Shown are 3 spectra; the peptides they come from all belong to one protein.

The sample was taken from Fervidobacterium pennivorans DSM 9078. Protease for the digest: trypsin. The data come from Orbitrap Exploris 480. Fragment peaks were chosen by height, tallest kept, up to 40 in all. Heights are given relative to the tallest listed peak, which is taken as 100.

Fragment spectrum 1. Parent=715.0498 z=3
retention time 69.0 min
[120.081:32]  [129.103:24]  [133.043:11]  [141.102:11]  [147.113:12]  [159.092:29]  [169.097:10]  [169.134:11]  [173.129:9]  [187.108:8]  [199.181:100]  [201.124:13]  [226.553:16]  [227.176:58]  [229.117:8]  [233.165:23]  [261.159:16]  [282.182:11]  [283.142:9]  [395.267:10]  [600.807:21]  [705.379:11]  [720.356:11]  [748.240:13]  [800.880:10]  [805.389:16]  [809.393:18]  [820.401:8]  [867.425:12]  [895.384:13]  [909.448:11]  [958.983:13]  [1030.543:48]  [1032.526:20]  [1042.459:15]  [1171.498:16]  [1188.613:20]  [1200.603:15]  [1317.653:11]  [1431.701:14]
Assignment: IIVSIWNEGTPIDKETAEK (99%)
Labelled peaks:
147.113 → y1
705.379 → y6
820.401 → y7
1030.543 → y9
1188.613 → y11
1317.653 → y12
1431.701 → y13
809.393 → y14^2
909.448 → y16^2
958.983 → y17^2
227.176 → b2
129.103 → y1-H2O
800.880 → y14-NH3^2
395.267 → b4-H2O
199.181 → a2
169.097 → int(VS-H2O)
173.129 → int(SI-CO)
187.108 → int(VS)
201.124 → int(SI)
229.117 → int(ID)
159.092 → immonium W

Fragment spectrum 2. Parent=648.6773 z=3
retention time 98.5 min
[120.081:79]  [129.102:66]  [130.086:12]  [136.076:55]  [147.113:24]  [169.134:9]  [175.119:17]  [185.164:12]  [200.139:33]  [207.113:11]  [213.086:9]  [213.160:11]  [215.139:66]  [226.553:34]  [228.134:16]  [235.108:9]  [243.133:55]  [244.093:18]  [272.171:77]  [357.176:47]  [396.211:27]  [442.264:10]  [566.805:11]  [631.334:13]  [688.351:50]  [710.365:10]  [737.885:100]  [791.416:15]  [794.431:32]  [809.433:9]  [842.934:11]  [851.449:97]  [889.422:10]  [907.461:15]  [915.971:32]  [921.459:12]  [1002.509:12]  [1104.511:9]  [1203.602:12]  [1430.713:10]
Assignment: LENIVNEILDFSREPR (99%)
Labelled peaks:
175.119 → y1
272.171 → y2
791.416 → y6
396.211 → y6^2
566.805 → y9^2
631.334 → y10^2
688.351 → y11^2
737.885 → y12^2
794.431 → y13^2
851.449 → y14^2
915.971 → y15^2
243.133 → b2
357.176 → b3
889.422 → y7-NH3
842.934 → y14-NH3^2
907.461 → y15-NH3^2
215.139 → a2
185.164 → int(IV-CO)
200.139 → int(NI-CO)
207.113 → int(FS-CO)
213.160 → int(IV)
228.134 → int(NI)
235.108 → int(FS)
244.093 → int(EN)
120.081 → immonium F

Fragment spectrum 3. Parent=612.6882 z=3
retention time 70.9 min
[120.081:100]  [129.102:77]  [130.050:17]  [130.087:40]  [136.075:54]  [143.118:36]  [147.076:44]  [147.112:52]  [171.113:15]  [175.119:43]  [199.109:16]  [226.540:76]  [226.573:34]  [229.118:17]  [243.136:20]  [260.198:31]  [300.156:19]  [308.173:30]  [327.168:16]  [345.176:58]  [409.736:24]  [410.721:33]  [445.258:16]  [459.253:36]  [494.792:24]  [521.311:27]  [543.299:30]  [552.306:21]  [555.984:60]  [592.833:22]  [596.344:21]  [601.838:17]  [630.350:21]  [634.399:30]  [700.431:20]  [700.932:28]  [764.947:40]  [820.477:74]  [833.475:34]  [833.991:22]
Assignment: VAHELRNPVSVLGGFIK (99%)
Labelled peaks:
147.112 → y1
260.198 → y2
521.311 → y5
634.399 → y6
820.477 → y8
700.431 → y13^2
764.947 → y14^2
833.475 → y15^2
555.984 → y15^3
171.113 → b2
308.173 → b3
410.721 → b7^2
459.253 → b8^2
552.306 → b10^2
601.838 → b11^2
129.102 → y1-H2O
130.087 → y1-NH3
543.299 → b10-H2O^2
592.833 → b11-H2O^2
143.118 → a2
243.136 → int(EL)
120.081 → immonium F
700.932 → y13^2 13C

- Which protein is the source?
  histidine kinase (Ferpe_1515, H9UDJ0).

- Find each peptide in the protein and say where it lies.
  VAHELRNPVSVLGGFIK (695-711), LENIVNEILDFSREPR (737-752), IIVSIWNEGTPIDKETAEK (833-851).

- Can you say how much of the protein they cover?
  52 of 909 amino acid residues (6%).